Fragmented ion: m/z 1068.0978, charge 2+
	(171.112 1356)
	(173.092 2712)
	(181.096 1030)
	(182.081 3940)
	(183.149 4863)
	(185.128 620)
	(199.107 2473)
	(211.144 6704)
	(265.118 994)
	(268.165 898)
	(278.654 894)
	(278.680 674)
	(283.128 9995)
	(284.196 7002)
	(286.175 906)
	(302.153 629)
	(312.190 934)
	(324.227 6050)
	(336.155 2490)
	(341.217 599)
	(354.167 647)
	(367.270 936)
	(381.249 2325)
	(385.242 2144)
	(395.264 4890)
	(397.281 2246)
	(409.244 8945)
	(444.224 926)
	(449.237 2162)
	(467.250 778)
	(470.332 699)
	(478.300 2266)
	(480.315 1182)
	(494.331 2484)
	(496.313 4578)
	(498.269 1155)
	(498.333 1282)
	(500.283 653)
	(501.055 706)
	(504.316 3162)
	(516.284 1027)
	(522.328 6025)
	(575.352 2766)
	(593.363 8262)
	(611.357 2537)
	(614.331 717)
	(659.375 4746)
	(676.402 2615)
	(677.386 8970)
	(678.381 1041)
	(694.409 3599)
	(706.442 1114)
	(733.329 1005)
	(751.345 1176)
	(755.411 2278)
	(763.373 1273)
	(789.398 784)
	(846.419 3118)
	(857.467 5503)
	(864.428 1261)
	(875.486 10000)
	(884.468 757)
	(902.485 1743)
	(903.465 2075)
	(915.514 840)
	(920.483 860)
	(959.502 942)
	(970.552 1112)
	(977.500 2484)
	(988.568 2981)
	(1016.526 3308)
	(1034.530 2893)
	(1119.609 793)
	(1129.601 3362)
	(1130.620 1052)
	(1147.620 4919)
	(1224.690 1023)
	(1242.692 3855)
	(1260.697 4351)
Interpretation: GLILTMGSFGGLIPTPLLATY
Confidence: 0.99
Modified residues: none; Formula: C101H163N21O27S; Calculated monoisotopic mass: 2134.1748 Da; Precursor error: +2.9 ppm; Explained intensity: 79%; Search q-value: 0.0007; Source protein: Very-long-chain 3-oxoacyl-CoA reductase (IFA38, P38286); Residues: 203-223; Protein's organism: Saccharomyces cerevisiae; Stretches of unproven order: G1-L2, M6-F9, P14-T15, P16-L17
Assignments: b(2) = 171.112 | internal AT = 173.092 | internal PT-H2O = 181.096 | y(1) = 182.081 | internal IP-CO = 183.149 | internal LA = 185.128 | internal PT = 199.107 | internal IP = 211.144 | y(2)-H2O = 265.118 | internal LAT-H2O = 268.165 | y(2) = 283.128 | b(3) = 284.196 | internal LAT = 286.175 | internal IPT = 312.190 | internal LIP = 324.227 | y(3)-H2O = 336.155 | internal GGLI = 341.217 | y(3) = 354.167 | internal GLIP = 381.249 | internal PLLA = 395.264 | b(4) = 397.281 | internal IPTP = 409.244 | y(4)-H2O = 449.237 | y(4) = 467.250 | a(5) = 470.332 | b(5)-H2O = 480.315 | internal PLLAT = 496.313 | b(5) = 498.333 | internal PTPLL = 522.328 | internal PTPLLA = 593.363 | b(6)-H2O = 611.357 | y(6)-H2O = 659.375 | y(6) = 677.386 | b(8)-H2O = 755.411 | y(8)-H2O = 857.467 | y(8) = 875.486 | b(9)-H2O = 902.485 | b(9) = 920.483 | b(10)-H2O = 959.502 | y(9)-H2O = 970.552 | b(10) = 977.500 | y(9) = 988.568 | b(11)-H2O = 1016.526 | b(11) = 1034.530 | b(12)-H2O = 1129.601 | b(12) = 1147.620 | b(13)-H2O = 1242.692 | b(13) = 1260.697

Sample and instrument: The sample originates from Saccharomyces cerevisiae. The digest was prepared with trypsin. Instrument and fragmentation method: Q Exactive, HCD.